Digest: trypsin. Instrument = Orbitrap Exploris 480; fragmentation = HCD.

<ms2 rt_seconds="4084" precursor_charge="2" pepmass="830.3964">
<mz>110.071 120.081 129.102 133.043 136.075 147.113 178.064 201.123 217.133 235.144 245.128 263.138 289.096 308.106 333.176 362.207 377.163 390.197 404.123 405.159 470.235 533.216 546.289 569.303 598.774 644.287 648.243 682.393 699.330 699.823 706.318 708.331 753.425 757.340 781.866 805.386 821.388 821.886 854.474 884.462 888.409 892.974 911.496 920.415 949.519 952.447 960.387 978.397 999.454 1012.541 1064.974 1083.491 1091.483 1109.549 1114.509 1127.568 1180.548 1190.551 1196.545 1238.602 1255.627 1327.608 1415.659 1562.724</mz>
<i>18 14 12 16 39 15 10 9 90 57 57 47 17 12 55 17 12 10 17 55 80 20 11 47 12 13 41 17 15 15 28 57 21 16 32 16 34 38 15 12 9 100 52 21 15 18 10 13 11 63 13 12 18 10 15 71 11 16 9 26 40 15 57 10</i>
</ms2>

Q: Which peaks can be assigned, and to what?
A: 110.07 = imm H, 120.08 = imm F, 129.10 = y1-H2O+, 133.04 = imm C(cam), 147.11 = y1+, 217.13 = a2+, 245.13 = b2+, 289.10 = internal-C[Carbamidomethyl]Q, 308.11 = internal-FC[Carbamidomethyl], 333.18 = y3+, 377.16 = a3+, 404.12 = internal-C[Carbamidomethyl]QD, 405.16 = b3+, 470.24 = y4+, 533.22 = b4+, 569.30 = y5+, 648.24 = b5+, 682.39 = y6+, 699.33 = y13-H2O++, 699.82 = y13-NH3++, 708.33 = y13++, 753.43 = y7+, 757.34 = b14++, 781.87 = y14++, 821.39 = precursor-H2O++, 821.89 = precursor-NH3++, 854.47 = y8+, 911.50 = y9+, 960.39 = b9-H2O+, 978.40 = b9+, 1012.54 = y10+, 1091.48 = b10+, 1109.55 = y11-H2O+, 1127.57 = y11+, 1190.55 = b11+, 1238.60 = y12-NH3+, 1255.63 = y12+, 1327.61 = b12+, 1415.66 = y13+, 1562.72 = y14+

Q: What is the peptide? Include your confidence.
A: {"PFC[Carbamidomethyl]QDTGTAIVHGEK": "99%"}

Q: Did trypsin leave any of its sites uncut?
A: No missed sites.

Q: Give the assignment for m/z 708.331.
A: You are looking at y13++ at m/z 708.331, which corresponds to the last 13 residues (CQDTGTAIVHGEK), charge 2+.

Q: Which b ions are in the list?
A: b2, b3, b4, b5, b9, b10, b11, b12 and b14.

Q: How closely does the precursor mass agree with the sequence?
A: m/z (calc) = 830.3934; error = +3.6 ppm.